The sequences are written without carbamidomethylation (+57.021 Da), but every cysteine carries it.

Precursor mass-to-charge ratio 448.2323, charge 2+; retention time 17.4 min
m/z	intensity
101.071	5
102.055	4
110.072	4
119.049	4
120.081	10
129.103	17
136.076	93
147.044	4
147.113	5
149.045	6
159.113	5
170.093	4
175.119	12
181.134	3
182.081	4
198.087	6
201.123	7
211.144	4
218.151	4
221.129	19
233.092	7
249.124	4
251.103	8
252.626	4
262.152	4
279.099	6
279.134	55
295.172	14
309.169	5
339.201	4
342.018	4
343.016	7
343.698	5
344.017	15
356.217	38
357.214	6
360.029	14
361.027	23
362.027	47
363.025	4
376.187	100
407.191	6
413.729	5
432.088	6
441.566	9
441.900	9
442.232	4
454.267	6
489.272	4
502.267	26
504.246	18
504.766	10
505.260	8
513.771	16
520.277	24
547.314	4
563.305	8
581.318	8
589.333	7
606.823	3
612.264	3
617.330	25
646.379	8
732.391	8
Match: YDKLPPY
Confidence: near certain, 99%
PTMs: none; Share of listed intensity explained: 47%; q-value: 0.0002; Protein match: HTH-type transcriptional regulator HexR (VC_1148, Q9KSV8); Location: 278-284; Measured neutral mass: 894.450 Da
Ions assigned:
* 182.081 = y1
* 279.134 = y2
* 376.187 = y3
* 489.272 = y4
* 732.391 = y6
* 279.099 = b2
* 407.191 = b3
* 520.277 = b4
* 617.330 = b5
* 309.169 = b5^2
* 502.267 = b4-H2O
* 251.103 = a2
* 589.333 = a5
* 211.144 = int. LP
* 357.214 = int. DKL
* 454.267 = int. DKLP
* 136.076 = imm. Y

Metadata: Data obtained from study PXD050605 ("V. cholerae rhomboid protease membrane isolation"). Taxon: Vibrio cholerae O1 biovar El Tor str. N16961. Conditions of this sample: strain: N16961; material: membrane fraction; fraction: gel band 10. Enzymatic digestion was performed using trypsin. Instrument of acquisition: Orbitrap Fusion Lumos.